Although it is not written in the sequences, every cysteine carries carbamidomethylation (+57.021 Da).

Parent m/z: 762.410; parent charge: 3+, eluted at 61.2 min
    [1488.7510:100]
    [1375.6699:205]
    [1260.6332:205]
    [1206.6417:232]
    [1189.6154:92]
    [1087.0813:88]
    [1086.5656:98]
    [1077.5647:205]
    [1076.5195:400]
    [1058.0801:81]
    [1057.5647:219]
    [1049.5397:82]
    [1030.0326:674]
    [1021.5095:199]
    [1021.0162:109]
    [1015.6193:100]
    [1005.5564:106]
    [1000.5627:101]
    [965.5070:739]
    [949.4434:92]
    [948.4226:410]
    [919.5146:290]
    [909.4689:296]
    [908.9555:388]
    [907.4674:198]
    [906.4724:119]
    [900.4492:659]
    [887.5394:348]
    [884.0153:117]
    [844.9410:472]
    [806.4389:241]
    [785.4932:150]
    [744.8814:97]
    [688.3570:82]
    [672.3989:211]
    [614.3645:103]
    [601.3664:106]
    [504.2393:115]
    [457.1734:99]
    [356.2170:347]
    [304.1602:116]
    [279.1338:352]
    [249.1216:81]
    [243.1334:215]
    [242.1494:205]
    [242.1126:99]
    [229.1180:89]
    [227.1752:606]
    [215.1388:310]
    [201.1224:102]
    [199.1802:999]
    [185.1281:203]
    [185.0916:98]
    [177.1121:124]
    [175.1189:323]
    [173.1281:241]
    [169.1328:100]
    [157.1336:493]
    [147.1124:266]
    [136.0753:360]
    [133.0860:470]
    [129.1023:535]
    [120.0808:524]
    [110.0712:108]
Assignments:
157.1336,internal AI-CO
173.1281,internal SL-CO
175.1189,y1+
185.1281,internal AI
199.1802,a2+
201.1224,internal SL
215.1388,internal LE-CO
227.1752,b2+
229.1180,internal LD
242.1494,internal IQ
243.1334,internal LE
304.1602,y2+
356.2170,b3+
504.2393,y4+
744.8814,y13++
844.9410,y15++
900.4492,y16-NH3++
908.9555,y16++
948.4226,y8+
965.5070,y17++
1021.0162,y18-H2O++
1021.5095,y18-NH3++
1030.0326,y18++
1076.5195,y9+
1077.5647,y19-H2O++
1086.5656,y19++
1189.6154,y10+
1260.6332,y11+
1375.6699,y12+
1488.7510,y13+
Possible identities: {"LLEIQSLLDAIKSEVEAEER": "firm"}
Formula: C99H169N25O36
Taxon: Homo sapiens
Observed mass: 2284.208 Da

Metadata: The sample comes from Homo sapiens. Protease for the digest: trypsin. Fragmentation used: HCD.